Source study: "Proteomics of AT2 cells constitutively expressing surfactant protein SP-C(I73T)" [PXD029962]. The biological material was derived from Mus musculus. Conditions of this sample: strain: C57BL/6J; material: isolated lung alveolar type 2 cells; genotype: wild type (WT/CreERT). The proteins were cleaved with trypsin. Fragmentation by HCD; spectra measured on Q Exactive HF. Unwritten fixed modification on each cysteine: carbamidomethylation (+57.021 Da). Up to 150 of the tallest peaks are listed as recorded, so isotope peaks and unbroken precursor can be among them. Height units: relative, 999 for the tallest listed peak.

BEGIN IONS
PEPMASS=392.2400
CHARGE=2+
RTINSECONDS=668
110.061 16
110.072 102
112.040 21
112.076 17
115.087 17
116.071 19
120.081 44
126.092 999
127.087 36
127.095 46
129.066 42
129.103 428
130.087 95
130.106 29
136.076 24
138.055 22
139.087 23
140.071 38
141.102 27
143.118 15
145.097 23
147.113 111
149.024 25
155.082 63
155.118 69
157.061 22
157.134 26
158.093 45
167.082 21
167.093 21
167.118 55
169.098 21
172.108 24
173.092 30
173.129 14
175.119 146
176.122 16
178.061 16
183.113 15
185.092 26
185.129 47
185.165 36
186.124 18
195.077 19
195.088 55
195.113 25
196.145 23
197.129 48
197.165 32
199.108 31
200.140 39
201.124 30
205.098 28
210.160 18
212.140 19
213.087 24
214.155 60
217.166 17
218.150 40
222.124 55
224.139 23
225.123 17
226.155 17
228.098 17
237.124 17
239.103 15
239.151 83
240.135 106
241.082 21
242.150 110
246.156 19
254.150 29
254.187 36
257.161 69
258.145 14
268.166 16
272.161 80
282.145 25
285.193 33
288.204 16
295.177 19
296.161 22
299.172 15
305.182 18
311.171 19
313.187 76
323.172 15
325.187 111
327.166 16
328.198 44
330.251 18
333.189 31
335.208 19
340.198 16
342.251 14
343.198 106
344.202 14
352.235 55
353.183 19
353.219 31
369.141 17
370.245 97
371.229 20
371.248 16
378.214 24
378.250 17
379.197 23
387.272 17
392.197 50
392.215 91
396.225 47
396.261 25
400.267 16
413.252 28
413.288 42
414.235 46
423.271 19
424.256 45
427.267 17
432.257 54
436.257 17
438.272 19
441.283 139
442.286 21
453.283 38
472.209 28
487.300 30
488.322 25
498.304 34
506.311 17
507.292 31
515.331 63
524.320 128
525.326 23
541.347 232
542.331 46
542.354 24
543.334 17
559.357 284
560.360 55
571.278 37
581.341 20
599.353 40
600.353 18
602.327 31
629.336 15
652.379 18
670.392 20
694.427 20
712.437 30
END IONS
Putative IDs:
* AIGKNPLA - 90%
Modifications: none
Calculated mass: 782.4650 Da
Error: +0.5 ppm
Explained intensity: 11%
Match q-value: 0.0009
Organism: Mus musculus
Ion assignments: 157.13 a2 | 167.12 b2-H2O | 185.13 b2 | 214.16 a3 | 224.14 b3-H2O | 242.15 b3 | 342.25 a4 | 352.24 b4-H2O | 353.22 b4-NH3 | 370.25 b4 | 371.25 b4 M+1 | 396.23 y4-H2O | 414.24 y4 | 542.33 y5 | 543.33 y5 M+1 | 581.34 b6 | 599.35 y6 | 600.35 y6 M+1 | 694.43 b7 | 712.44 y7